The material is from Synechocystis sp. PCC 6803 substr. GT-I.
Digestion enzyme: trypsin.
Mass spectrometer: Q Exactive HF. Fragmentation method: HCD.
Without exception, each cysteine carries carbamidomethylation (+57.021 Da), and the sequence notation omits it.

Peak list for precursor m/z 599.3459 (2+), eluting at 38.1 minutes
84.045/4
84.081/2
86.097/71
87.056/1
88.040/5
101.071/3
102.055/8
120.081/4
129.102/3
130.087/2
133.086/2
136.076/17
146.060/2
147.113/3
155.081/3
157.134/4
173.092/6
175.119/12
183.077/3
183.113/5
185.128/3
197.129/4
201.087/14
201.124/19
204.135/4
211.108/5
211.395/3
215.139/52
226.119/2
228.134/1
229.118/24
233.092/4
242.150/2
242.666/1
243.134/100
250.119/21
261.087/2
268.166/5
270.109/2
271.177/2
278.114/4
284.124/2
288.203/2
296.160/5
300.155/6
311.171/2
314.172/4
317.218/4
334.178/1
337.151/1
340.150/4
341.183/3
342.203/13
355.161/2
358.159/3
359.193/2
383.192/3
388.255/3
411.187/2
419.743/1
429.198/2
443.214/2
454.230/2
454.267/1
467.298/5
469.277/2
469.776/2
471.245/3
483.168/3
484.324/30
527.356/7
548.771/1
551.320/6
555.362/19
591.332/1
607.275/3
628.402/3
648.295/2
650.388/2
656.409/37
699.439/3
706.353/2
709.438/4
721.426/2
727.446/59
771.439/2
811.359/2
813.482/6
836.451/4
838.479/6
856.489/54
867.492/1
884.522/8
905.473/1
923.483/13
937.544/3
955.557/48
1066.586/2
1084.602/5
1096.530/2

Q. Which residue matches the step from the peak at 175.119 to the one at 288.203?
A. A difference of 113.084 is observed; it matches leucine or isoleucine (L/I), residue mass 113.084.

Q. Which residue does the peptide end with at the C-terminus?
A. Arginine [R].

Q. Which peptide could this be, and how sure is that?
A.
1. IEVEATAPVIR	99%

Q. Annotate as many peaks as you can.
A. [(84.045, "Imm-E-H2O"), (86.097, "Imm-L/I"), (102.055, "Imm-E"), (155.081, "int AT-H2O"), (173.092, "int AT"), (175.119, "y1"), (183.077, "int EA-H2O"), (197.129, "int PV"), (201.087, "int EA"), (201.124, "int EV-CO"), (211.108, "int EV-H2O"), (215.139, "a2"), (229.118, "int EV"), (243.134, "b2"), (268.166, "int APV"), (271.177, "y2-NH3"), (288.203, "y2"), (300.155, "int VEA"), (340.150, "int EVE-H2O"), (341.183, "int ATAP"), (342.203, "b3"), (358.159, "int EVE"), (419.743, "y8-H2O^2"), (429.198, "int EVEA"), (467.298, "y4-NH3"), (469.277, "y9-H2O^2"), (469.776, "y9-H2O^2 M+1"), (471.245, "b4"), (484.324, "y4"), (555.362, "y5"), (656.409, "y6"), (709.438, "y7-H2O"), (727.446, "y7"), (838.479, "y8-H2O"), (856.489, "y8"), (937.544, "y9-H2O"), (955.557, "y9"), (1066.586, "y10-H2O"), (1084.602, "y10")]